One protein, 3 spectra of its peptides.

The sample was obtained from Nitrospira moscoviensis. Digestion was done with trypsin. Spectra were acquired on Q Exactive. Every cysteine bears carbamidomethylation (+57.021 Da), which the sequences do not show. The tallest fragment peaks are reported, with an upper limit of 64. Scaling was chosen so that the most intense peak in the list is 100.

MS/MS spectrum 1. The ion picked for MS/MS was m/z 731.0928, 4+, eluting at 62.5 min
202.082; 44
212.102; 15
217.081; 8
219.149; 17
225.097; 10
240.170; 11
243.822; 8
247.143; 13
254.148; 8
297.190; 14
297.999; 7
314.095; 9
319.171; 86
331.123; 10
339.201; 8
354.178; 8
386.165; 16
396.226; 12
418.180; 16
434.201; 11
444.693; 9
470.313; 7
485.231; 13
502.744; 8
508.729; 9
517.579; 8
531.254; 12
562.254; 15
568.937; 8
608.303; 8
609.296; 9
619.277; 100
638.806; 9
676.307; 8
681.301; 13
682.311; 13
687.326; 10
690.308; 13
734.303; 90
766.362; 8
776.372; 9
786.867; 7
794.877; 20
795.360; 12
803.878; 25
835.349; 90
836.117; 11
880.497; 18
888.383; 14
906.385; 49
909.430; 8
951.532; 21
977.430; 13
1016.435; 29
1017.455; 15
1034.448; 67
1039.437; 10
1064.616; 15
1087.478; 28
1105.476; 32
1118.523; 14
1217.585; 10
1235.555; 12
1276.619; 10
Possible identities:
#1 NSEGDLAQHSPVGSLGGPIAGAATN(deam)GQDGSR [very strong, 99%]
Peak annotations: {"319.171": "y3", "434.201": "y4", "562.254": "y5", "619.277": "y6", "734.303": "y7", "835.349": "y8", "418.180": "y8²⁺", "906.385": "y9", "977.430": "y10", "1034.448": "y11", "1105.476": "y12", "202.082": "b2", "331.123": "b3", "1039.437": "b10", "1235.555": "b12", "690.308": "b14²⁺", "803.878": "b17²⁺", "888.383": "y9-H2O", "444.693": "y9-H2O²⁺", "1016.435": "y11-H2O", "508.729": "y11-H2O²⁺", "1087.478": "y12-H2O", "314.095": "b3-NH3", "681.301": "b14-H2O²⁺", "766.362": "b16-H2O²⁺", "794.877": "b17-H2O²⁺", "795.360": "b17-NH3²⁺", "212.102": "internal GGP", "217.081": "internal SE", "225.097": "internal HS", "254.148": "internal PVG", "339.201": "internal GPIA"}

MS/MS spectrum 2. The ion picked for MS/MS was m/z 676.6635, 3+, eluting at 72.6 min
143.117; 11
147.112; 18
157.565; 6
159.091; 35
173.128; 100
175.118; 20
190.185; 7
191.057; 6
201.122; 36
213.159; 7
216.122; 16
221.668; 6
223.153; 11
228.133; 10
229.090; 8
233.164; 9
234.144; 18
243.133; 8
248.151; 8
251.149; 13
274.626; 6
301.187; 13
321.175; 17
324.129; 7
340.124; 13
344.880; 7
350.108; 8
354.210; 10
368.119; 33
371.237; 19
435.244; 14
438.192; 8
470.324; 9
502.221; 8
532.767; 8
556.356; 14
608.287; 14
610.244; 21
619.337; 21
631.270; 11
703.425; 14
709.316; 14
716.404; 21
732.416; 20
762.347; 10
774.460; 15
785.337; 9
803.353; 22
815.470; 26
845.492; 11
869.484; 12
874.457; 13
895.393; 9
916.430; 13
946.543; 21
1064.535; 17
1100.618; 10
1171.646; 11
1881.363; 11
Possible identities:
#1 N(deam)DHIEVWYTHLNLASSK [strong, 95%]
Peak annotations: {"147.112": "y1", "234.144": "y2", "321.175": "y3", "619.337": "y6", "732.416": "y7", "869.484": "y8", "435.244": "y8²⁺", "368.119": "b3", "610.244": "b5", "709.316": "b6", "895.393": "b7", "762.347": "b12²⁺", "350.108": "b3-H2O", "340.124": "a3", "159.091": "Imm-W"}

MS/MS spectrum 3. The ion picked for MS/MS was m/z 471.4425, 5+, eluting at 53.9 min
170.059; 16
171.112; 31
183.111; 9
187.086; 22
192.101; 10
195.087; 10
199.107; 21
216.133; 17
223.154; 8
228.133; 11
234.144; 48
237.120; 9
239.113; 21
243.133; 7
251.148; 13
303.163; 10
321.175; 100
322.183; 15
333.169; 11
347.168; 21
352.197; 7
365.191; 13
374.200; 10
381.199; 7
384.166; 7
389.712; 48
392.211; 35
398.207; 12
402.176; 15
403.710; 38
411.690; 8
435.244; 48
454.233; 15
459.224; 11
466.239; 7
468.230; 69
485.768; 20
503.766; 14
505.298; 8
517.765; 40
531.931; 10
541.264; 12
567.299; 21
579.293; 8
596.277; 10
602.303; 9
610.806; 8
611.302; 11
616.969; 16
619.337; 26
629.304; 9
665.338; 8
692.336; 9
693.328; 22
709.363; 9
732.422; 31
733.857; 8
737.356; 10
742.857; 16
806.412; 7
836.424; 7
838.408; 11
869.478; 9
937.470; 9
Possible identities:
#1 PTKNDHIEVWYTHLNLASSK [very strong, 99%]
Peak annotations: {"234.144": "y2", "321.175": "y3", "392.211": "y4", "505.298": "y5", "619.337": "y6", "732.422": "y7", "869.478": "y8", "435.244": "y8²⁺", "485.768": "y9²⁺", "567.299": "y10²⁺", "199.107": "b2", "693.328": "b6", "347.168": "b6²⁺", "806.412": "b7", "403.710": "b7²⁺", "468.230": "b8²⁺", "517.765": "b9²⁺", "610.806": "b10²⁺", "692.336": "b11²⁺", "742.857": "b12²⁺", "541.264": "b13³⁺", "616.969": "b15³⁺", "216.133": "y2-H2O", "303.163": "y3-H2O", "374.200": "y4-H2O", "459.224": "b8-H2O²⁺", "733.857": "b12-H2O²⁺", "171.112": "a2", "665.338": "a6", "223.154": "internal HI-CO", "228.133": "internal LN", "239.113": "internal TH", "243.133": "internal IE", "251.148": "internal HI", "352.197": "internal THL", "365.191": "internal HLN", "384.166": "internal YTH-H2O", "402.176": "internal YTH", "466.239": "internal THLN", "611.302": "b10²⁺+i"}

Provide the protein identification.
Alginate export domain-containing protein (NITMOv2_4425, A0A0K2GIM6).

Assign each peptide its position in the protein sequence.
NSEGDLAQHSPVGSLGGPIAGAATNGQDGSR (263-293), PTKNDHIEVWYTHLNLASSK (473-492), NDHIEVWYTHLNLASSK (476-492).

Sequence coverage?
Of the 568 residues in the protein, the peptides cover 51, or 9%.